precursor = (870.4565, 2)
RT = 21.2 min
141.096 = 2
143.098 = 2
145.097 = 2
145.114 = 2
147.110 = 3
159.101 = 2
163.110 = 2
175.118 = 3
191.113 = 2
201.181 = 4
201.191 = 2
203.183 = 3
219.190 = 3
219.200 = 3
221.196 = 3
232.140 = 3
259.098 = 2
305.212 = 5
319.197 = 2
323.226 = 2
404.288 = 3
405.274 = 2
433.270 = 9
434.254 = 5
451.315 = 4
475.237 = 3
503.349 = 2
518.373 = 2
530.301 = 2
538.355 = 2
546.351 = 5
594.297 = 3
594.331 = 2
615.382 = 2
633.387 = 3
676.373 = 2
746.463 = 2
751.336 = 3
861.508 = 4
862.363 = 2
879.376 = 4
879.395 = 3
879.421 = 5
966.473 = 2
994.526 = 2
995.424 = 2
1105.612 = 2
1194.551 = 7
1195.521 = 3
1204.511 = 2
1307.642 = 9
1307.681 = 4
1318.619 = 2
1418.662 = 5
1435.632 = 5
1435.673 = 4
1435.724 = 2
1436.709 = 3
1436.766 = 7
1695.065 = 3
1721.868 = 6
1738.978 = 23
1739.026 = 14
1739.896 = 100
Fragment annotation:
* 175.118 = y1 +R
* 232.140 = y2 +G
* 751.336 = y6
* 879.395 = y7 +Q
* 1194.551 = y10 +SID
* 1307.642 = y11 +L
* 433.270 = b1 +(itraq8)-Q
* 546.351 = b2 +L
* 633.387 = b3 +S
* 746.463 = b4 +I
* 861.508 = b5 +D
* 862.363 = y7-17
* 615.382 = b3-18
* 405.274 = a1
* 1739.896 = p
* 305.212 = tag ion
Candidate: (itraq8)-QLSIDQFENEGR, highly likely
Chemical formula: C67[13C]7H118N21[15N]O26; Mass error: +11.0 ppm; Intensity explained: 49%; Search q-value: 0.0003; Neutral mass: 1738.898 Da; Residues whose order the peaks leave open: F7-E10

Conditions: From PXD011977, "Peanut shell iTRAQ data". This one is from Arachis hypogaea. Sample details: run type: fraction series; material: shell; extract: high-pH reversed-phase peptide fraction; itraq channels: mixed treatment conditions. The enzyme used for digestion was trypsin. Analysis was carried out on TripleTOF 5600.